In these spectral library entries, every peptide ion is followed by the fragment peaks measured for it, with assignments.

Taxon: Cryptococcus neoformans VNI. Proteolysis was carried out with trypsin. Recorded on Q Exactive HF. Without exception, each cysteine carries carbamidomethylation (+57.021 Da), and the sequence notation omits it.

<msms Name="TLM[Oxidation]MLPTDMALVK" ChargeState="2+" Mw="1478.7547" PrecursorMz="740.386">
<productMz>56.0502 70.0657 72.0814 74.0606 84.0448 86.0969 101.0710 104.0530 120.0477 120.0809 129.1021 136.0756 147.1126 159.0914 173.1284 175.1186 185.1647 187.1439 201.1232 203.0846 213.1596 215.1386 226.1184 244.1647 247.1110 261.1257 279.0824 319.1606 362.1740 389.1671 392.1661 475.2033 493.2139 561.3420 578.3036 588.2870 606.3015 633.3179 713.8168 874.4707</productMz>
<y>555 309 655 74 68 1000 76 76 202 322 164 84 196 103 71 81 260 435 102 111 134 333 140 92 213 74 319 72 544 71 434 105 367 70 184 125 150 113 111 411</y>
<ion>"" "imm(P)" "imm(V)" "a1" "" "imm(L/I)" "" "imm(M)" "" "" "y1-H2O" "" "y1" "" "" "" "LV-CO internal" "a2" "" "MA internal" "LV internal" "b2" "" "" "" "LM[Oxidation] internal" "M[Oxidation]M internal" "" "b3" "" "LM[Oxidation]M internal" "b4-H2O" "b4" "y5" "a5" "b5-H2O" "b5" "y11++" "" "y8"</ion>
</msms>
Assignment confidence: fairly confident
Also possible: TLMM[Oxidation]LPTDMALVK [doubtful]

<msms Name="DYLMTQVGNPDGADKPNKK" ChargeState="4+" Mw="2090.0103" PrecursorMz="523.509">
<productMz>55.0549 70.0658 72.0814 74.0607 84.0450 86.0970 87.0558 101.0714 104.0532 127.0504 129.0660 129.1024 136.0757 147.1128 169.1335 172.0716 203.1027 212.1029 213.0870 217.1369 230.1135 233.0945 245.1319 251.1025 279.0974 357.1924 361.1538 367.6621 392.1813 429.2455 486.3032 526.2802 535.2854 592.3068 606.2588 612.3064 614.3981 620.8173 624.2693 670.3514</productMz>
<y>47 141 896 99 299 212 113 222 106 52 80 105 79 120 101 119 49 66 73 172 165 73 94 1000 530 217 55 81 372 118 67 74 578 124 53 66 50 441 49 191</y>
<ion>"" "imm(P)" "imm(V)" "y1++" "imm(Q-NH3)" "imm(L/I)" "imm(N)" "imm(Q)" "imm(M)" "" "GA internal" "y1-H2O" "imm(Y)" "y1" "" "GN internal" "" "NP internal" "PD internal" "LM-CO internal" "TQ internal" "MT internal" "LM internal" "a2" "b2" "y10+++" "MTQ internal" "" "b3" "y8++" "y4" "y10-H2O++" "y10++" "y11++" "b5-H2O" "y12-NH3++" "y5" "y12++" "b5" "y13++"</ion>
</msms>
Assignment confidence: confident

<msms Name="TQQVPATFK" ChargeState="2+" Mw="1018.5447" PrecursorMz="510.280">
<productMz>72.0814 74.0585 74.0608 84.0450 86.0971 101.0715 102.0554 119.0819 120.0810 129.1026 136.0757 147.1128 175.0715 186.0875 195.0768 200.1394 202.1186 203.0665 212.1033 213.0871 228.1341 230.1139 240.1342 249.1599 270.1455 294.1813 341.1454 358.1727 395.2303 450.7498 457.2405 471.2399 501.7691 545.3094 563.3192 662.3876 714.3289 772.4347 773.4219 790.4468</productMz>
<y>60 30 514 125 89 154 51 580 36 55 67 63 61 30 265 25 89 28 94 54 43 1000 26 32 25 49 45 250 24 47 73 31 29 33 639 183 24 51 132 217</y>
<ion>"imm(V)" "" "a1" "imm(Q-NH3)" "" "imm(Q)" "" "" "imm(F)" "y1-H2O" "" "y1" "" "" "" "QV-CO internal" "a2" "" "b2-H2O" "b2-NH3" "QV internal" "b2" "" "" "PAT internal" "y2" "b3-NH3" "b3" "y3" "y8-H2O++" "b4" "" "prec-NH3++" "y5-H2O" "y5" "y6" "" "y7-H2O" "y7-NH3" "y7"</ion>
</msms>
Assignment confidence: confident